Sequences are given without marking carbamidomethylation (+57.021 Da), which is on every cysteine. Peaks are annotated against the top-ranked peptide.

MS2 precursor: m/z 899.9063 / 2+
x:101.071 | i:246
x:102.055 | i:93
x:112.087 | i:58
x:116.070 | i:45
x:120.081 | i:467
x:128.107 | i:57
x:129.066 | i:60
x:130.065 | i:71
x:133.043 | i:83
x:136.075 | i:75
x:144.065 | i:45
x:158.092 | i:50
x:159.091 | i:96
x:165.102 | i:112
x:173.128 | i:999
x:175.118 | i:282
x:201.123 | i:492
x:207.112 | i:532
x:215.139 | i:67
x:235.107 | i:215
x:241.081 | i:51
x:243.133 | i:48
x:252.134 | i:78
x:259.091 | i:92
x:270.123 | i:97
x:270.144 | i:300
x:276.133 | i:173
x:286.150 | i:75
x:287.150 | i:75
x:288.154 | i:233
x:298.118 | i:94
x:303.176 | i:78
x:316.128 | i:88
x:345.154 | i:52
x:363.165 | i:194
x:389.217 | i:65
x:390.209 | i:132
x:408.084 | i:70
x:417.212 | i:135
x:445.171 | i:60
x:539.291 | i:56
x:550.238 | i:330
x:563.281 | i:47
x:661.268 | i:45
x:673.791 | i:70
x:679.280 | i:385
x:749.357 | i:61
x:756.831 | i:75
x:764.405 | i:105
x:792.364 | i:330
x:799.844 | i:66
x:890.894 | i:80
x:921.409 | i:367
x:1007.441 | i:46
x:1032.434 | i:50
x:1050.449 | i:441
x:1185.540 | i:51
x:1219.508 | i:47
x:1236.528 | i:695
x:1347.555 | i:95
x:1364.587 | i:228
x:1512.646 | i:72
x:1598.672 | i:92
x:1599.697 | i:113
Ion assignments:
m/z 175.118: y1
m/z 303.176: y2
m/z 390.209: y3
m/z 550.238: y4
m/z 679.280: y5
m/z 792.364: y6
m/z 921.409: y7
m/z 1050.449: y8
m/z 1236.528: y9
m/z 1364.587: y10
m/z 1598.672: y12
m/z 799.844: y12²⁺
m/z 201.123: b2
m/z 288.154: b3
m/z 563.281: b5
m/z 749.357: b6
m/z 1007.441: b8
m/z 158.092: y1-NH3
m/z 286.150: y2-NH3
m/z 661.268: y5-H2O
m/z 1032.434: y8-H2O
m/z 1219.508: y9-NH3
m/z 1347.555: y10-NH3
m/z 673.791: y10-H2O²⁺
m/z 270.144: b3-H2O
m/z 417.212: b4-H2O
m/z 173.128: a2
m/z 890.894: precursor-H2O²⁺
m/z 207.112: internal-SF-CO
m/z 215.139: internal-EI-CO
m/z 235.107: internal-SF
m/z 241.081: internal-EE-H2O
m/z 243.133: internal-EI
m/z 259.091: internal-EE
m/z 276.133: internal-FQ
m/z 298.118: internal-WE-H2O
m/z 316.128: internal-WE
m/z 345.154: internal-SFQ-H2O
m/z 363.165: internal-SFQ
m/z 445.171: internal-WEE
m/z 101.071: immonium Q
m/z 102.055: immonium E
m/z 112.087: immonium R-NH3
m/z 120.081: immonium F
m/z 133.043: immonium C(cam)
m/z 159.091: immonium W
Peptide: SISFQWEEIECSQR (confident)
Elemental formula: C77H115N21O27S
Intensity explained: 87%
Protein: Fibronectin type III domain containing protein (Bm4801, A0A4E9F3V9)
Observed mass: 1797.798 Da

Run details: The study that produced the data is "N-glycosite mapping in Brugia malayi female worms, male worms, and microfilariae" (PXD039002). The sample was sourced from Brugia malayi. Recorded for this sample: material: whole worms; time: adult male; treatment: PNGase F deglycosylation in 18O water; extract: total tryptic peptides (no enrichment). Proteins were digested with trypsin. Instrument of acquisition: Q Exactive.